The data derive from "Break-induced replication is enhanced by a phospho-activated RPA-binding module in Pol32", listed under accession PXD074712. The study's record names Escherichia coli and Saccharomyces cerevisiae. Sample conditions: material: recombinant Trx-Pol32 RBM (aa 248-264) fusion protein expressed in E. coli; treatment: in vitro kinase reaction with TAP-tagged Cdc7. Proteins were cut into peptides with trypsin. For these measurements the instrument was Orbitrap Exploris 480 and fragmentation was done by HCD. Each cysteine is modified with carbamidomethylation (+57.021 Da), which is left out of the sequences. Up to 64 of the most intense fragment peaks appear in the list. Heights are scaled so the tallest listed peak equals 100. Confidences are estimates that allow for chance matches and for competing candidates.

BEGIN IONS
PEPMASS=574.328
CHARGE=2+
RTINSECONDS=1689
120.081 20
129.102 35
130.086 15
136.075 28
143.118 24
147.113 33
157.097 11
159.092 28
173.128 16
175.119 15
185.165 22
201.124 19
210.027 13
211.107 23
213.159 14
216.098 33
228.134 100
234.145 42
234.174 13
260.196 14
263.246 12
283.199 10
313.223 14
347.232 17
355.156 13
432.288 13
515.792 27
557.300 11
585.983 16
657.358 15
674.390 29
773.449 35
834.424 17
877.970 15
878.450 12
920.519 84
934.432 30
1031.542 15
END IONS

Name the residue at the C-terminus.
The residue is lysine (K).

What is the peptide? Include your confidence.
VQFVNQTALK
Match confidence: 99%

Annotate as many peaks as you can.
{"imm F": 120.081, "y1-H2O": 129.102, "y1-NH3": 130.086, "y1": 147.113, "b2-NH3": 211.107, "b2": 228.134, "y2": 260.196, "y3-H2O": 313.223, "y9-H2O++": 515.792, "y6-NH3": 657.358, "y7": 773.449, "y8": 920.519}

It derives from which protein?
Putative uric acid sigma-54-dependent transcriptional regulator UacR (uacR, Q46802, Escherichia coli), residues 182 to 191.

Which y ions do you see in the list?
y1, y2, y7 and y8.

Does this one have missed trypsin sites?
None present.